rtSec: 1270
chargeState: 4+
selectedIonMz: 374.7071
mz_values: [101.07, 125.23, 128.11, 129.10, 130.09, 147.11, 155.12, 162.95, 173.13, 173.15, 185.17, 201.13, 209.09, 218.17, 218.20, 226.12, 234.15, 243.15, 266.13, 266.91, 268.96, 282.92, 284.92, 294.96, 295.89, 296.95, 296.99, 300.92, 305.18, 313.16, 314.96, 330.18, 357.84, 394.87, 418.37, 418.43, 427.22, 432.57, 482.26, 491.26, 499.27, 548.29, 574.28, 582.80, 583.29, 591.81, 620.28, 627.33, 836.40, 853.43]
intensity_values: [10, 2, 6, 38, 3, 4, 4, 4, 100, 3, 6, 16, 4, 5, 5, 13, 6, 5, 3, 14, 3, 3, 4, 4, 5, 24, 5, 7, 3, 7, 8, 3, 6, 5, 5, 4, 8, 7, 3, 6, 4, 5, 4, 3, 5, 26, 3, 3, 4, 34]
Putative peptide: TVLSNKPEQGHASK
Reliability: 0.99
Elemental formula: C63H106N20O22
Calculated mass: 1494.7791 Da
Precursor error: +13.5 ppm
Intensity explained: 66%
Backbone bonds with an ion: 10 of 13
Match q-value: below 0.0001
Precursor neutral mass: 1494.799 Da
Residues the ladder does not order: T1-V2, P7-E8, G10-H11
Peaks accounted for: y1 (147.11), y2 (234.15), y3 (305.18), y5 (499.27), y6 (627.33), y8 (853.43), y8 2+ (427.22), y9 2+ (491.26), y10 2+ (548.29), y11 2+ (591.81), y11 3+ (394.87), y12 3+ (432.57), b2 (201.13), y1-H2O (129.10), y1-NH3 (130.09), y8-NH3 (836.40), y9-H2O 2+ (482.26), y11-H2O 2+ (582.80), y11-NH3 2+ (583.29), a2 (173.13), int NK (243.15), int GHA (266.13), int SNK (330.18), int PEQGHA (620.28), immonium Q (101.07)

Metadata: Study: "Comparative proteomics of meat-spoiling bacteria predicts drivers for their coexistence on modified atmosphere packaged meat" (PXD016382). Sample details: material: bacterial cells; medium: meat simulation medium; time: exponential growth phase. Proteolysis: trypsin. How were the spectra acquired? On Q Exactive HF-X, using HCD.